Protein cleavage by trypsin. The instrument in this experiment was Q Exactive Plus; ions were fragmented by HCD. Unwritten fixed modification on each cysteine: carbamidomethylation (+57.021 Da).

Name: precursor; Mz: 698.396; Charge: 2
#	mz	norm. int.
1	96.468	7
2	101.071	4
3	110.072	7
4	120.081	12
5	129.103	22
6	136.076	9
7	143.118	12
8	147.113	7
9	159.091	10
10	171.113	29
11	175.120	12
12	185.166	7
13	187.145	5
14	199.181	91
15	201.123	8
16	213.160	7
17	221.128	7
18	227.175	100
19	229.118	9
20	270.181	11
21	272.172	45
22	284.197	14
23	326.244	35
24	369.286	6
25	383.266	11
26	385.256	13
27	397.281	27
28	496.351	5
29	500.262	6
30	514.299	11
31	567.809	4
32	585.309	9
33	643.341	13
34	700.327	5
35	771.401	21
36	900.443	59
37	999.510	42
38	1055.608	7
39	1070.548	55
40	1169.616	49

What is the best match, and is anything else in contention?
LIVAVEQEELPR
Chance of being right: 99%

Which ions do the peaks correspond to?
Imm-Q = 101.07, int. VA-CO = 143.12, int. VA = 171.11, y1 = 175.12, int. IV-CO = 185.17, a2 = 199.18, int. VE-CO = 201.12, int. IV = 213.16, b2 = 227.18, int. VE = 229.12, int. VAV = 270.18, y2 = 272.17, int. IVA = 284.20, b3 = 326.24, a4 = 369.29, int. IVAV = 383.27, y3 = 385.26, b4 = 397.28, b5 = 496.35, y8^2 = 500.26, y4 = 514.30, y10^2 = 585.31, y5 = 643.34, y6 = 771.40, y7 = 900.44, y8 = 999.51, y9 = 1070.55, y10 = 1169.62